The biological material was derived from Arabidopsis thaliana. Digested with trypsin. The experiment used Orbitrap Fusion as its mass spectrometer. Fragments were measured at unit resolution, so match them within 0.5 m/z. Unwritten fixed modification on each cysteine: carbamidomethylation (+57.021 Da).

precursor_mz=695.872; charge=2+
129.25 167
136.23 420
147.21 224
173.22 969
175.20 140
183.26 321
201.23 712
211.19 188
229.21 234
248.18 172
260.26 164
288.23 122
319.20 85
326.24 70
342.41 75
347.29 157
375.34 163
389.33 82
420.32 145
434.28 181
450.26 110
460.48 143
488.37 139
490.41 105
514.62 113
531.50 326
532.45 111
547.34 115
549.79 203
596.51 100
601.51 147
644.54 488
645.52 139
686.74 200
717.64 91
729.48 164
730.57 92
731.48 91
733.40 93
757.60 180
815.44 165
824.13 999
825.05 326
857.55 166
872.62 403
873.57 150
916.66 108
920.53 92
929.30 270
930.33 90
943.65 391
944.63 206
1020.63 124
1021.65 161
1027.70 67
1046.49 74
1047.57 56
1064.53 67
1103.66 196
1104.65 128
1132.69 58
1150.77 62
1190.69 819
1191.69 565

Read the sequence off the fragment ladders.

The precursor ion (m/z 695.872, charge 2+) has a neutral mass of 1389.729 Da.

y ladder (C-terminus first), start = water + proton (19.018):
y1 175.20: +156.18 = R
y3 347.29: +172.09 = a gap that fits A + T, or D + G (order open)
y4 460.48: +113.19 = L/I
y5 531.50: +71.02 = A
y6 644.54: +113.04 = L/I
y7 757.60: +113.06 = L/I
y8 872.62: +115.02 = D
y9 943.65: +71.03 = A
y10 1103.66: +160.01 = C(+57.02)
y11 1190.69: +87.03 = S
From the last y ion to the whole peptide (MH+): 200.05 = a gap that fits A + E, or L/I + S, or T + V (order open)

b series, read from the N-terminus, beginning at a proton (1.007):
b2 201.23: +200.22 = a gap that fits A + E, or L/I + S, or T + V (order open)
b3 288.23: +87.00 = S

Putting the steps together: <200.22>SCADLLAL<172.09>R. This is not a full sequence. Each L may be isoleucine.

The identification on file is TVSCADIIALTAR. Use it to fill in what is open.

200.22 Da is TV, whose residues add up to 200.116.
172.09 Da is TA, whose residues add up to 172.085.
Calculated mass 1389.729 Da; observed 1389.729 Da.

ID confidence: 98%
Fragment annotation:
175.20 → y1
347.29 → y3
460.48 → y4
531.50 → y5
644.54 → y6
757.60 → y7
872.62 → y8
943.65 → y9
1103.66 → y10
1190.69 → y11
201.23 → b2
288.23 → b3
229.21 → y2-NH3
183.26 → b2-H2O
729.48 → b7-H2O
1027.70 → b10-NH3
173.22 → a2
260.26 → a3
420.32 → a4
532.45 → y5 isotope
645.52 → y6 isotope
730.57 → b7-H2O isotope
873.57 → y8 isotope
944.63 → y9 isotope
1104.65 → y10 isotope
1191.69 → y11 isotope